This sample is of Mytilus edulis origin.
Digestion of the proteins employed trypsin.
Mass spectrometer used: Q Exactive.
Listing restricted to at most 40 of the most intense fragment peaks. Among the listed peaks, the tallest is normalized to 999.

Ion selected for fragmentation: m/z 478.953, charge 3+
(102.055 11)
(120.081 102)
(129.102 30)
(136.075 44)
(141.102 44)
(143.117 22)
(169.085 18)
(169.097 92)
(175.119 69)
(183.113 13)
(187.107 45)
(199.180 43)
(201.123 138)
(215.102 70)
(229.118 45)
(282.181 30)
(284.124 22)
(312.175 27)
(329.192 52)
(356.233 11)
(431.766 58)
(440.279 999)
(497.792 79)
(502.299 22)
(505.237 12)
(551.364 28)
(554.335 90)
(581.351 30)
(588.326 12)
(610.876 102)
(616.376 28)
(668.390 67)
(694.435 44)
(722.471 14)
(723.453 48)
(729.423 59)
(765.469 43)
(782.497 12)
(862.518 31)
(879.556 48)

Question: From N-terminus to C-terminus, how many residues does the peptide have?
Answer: The peptide is 13 residues long.

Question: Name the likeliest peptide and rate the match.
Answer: VDILDPALLRPGR
Confidence in the match: very strong

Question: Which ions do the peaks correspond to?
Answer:
  141.10 int PA-CO
  169.10 int PA
  175.12 y1
  187.11 a2
  201.12 int DI-CO
  215.10 b2
  229.12 int DI
  282.18 int PAL
  284.12 int DPA
  329.19 y3
  356.23 y6^2
  431.77 y8-NH3^2
  440.28 y8^2
  497.79 y9^2
  551.36 int PALLR
  554.34 y10^2
  581.35 y5-NH3
  610.88 y11^2
  668.39 y12^2
  694.44 y6-NH3
  765.47 y7-NH3
  782.50 y7
  862.52 y8-NH3
  879.56 y8

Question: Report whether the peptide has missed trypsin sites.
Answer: No.

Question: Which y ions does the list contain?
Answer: y1, y3, y6, y7, y8, y9, y10, y11 and y12.

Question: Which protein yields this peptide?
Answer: AFG3 (MEDL_41288, A0A8S3TA38), residues 1702 to 1714.

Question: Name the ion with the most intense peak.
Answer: The signal at m/z 440.279 corresponds to y8^2, namely the last 8 residues (PALLRPGR), charge 2+.